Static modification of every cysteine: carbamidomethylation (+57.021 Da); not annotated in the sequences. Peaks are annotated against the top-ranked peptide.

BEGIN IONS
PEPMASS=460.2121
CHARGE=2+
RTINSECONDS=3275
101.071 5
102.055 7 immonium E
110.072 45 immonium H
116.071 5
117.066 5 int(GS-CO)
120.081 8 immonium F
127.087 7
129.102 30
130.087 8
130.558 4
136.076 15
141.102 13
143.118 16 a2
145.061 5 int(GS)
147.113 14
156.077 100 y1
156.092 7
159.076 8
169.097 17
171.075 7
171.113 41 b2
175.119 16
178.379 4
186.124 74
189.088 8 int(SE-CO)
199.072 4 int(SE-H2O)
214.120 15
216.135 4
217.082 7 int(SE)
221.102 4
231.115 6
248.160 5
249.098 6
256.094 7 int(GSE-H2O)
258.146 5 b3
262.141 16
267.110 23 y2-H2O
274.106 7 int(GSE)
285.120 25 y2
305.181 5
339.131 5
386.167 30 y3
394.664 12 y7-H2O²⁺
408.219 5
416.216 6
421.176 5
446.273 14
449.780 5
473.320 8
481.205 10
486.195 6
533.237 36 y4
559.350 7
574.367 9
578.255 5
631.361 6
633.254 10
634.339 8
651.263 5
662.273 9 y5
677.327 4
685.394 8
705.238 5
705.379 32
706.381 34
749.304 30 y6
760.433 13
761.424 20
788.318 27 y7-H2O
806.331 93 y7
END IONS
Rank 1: IGSEFTEH [0.99]
Backbone bonds with an ion: 7 of 7 | Protein: Single-stranded DNA-binding protein RIM1, mitochondrial (RIM1, P32445) | Location: 28-35 | Cleavage: one end was not made by the enzyme

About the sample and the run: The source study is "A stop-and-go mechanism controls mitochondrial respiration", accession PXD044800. Sample origin: Saccharomyces cerevisiae. Digest: trypsin. Acquisition instrument: Orbitrap Exploris 480.